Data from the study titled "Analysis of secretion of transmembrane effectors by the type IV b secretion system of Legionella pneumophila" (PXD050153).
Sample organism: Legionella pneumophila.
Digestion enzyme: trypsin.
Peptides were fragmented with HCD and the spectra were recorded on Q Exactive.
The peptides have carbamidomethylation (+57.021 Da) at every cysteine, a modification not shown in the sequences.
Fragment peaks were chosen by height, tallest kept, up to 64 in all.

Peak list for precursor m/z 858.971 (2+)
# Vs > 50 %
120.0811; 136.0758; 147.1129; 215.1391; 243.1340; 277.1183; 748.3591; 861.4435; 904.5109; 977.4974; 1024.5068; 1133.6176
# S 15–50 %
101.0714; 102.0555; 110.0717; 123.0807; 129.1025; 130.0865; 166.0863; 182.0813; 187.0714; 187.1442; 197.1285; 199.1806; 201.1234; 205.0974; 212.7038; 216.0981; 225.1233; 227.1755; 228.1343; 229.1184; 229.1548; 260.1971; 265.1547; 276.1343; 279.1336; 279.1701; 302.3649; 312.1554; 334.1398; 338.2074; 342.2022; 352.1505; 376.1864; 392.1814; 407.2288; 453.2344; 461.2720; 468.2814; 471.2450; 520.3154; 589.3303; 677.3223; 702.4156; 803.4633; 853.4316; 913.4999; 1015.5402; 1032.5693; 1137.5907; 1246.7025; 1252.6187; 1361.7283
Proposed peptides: {"ELLDLTQTTLQSNLK": "firm"}
Modified residues: none
Formula: C74H129N19O27
Bonds covered: 12 of 14
Observed mass: 1715.927 Da
Order taken from the database: E1-L2, S12-N13
Identified fragments: 147.11 [y(1)] | 260.20 [y(2)] | 461.27 [y(4)] | 589.33 [y(5)] | 702.42 [y(6)] | 803.46 [y(7)] | 904.51 [y(8)] | 1032.57 [y(9)] | 1133.62 [y(10)] | 1246.70 [y(11)] | 1361.73 [y(12)] | 243.13 [b(2)] | 471.25 [b(4)] | 1015.54 [b(9)] | 129.10 [y(1)-H2O] | 130.09 [y(1)-NH3] | 225.12 [b(2)-H2O] | 338.21 [b(3)-H2O] | 453.23 [b(4)-H2O] | 102.06 [a(1)] | 215.14 [a(2)] | 342.20 [LLD internal] | 101.07 [imm. Q]